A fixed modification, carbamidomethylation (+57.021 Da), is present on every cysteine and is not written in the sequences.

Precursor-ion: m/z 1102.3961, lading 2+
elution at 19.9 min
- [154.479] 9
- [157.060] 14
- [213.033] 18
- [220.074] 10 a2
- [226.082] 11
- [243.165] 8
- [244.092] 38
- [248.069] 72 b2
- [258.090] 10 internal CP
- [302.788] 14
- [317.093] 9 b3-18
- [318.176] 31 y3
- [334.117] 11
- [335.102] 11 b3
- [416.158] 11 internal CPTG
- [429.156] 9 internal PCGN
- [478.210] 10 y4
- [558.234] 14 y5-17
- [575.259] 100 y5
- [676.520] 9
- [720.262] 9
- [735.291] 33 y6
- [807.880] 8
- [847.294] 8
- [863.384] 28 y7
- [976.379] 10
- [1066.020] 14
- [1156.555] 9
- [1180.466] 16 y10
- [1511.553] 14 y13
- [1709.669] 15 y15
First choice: SCSCPTGCNSDDKCPCGNK
Match probability: 0.99
PTMs: only the fixed ones
Elemental formula: C80H130N28O35S5
Mass error: -3.6 ppm
Share of listed intensity explained: 68%
Source protein: Copper metallothionein 1-1 (CUP1-1, P0CX80)
Measured neutral mass: 2202.778 Da
Order not shown by the fragments: S1-C2, P5-T6, G7-N9, S10-D12, G17-K19

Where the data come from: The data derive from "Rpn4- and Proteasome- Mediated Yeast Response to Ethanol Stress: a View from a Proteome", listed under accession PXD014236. Species sampled: Saccharomyces cerevisiae. The sample: medium: YPD. The proteins had been digested by trypsin. Analysis was carried out on Q Exactive HF.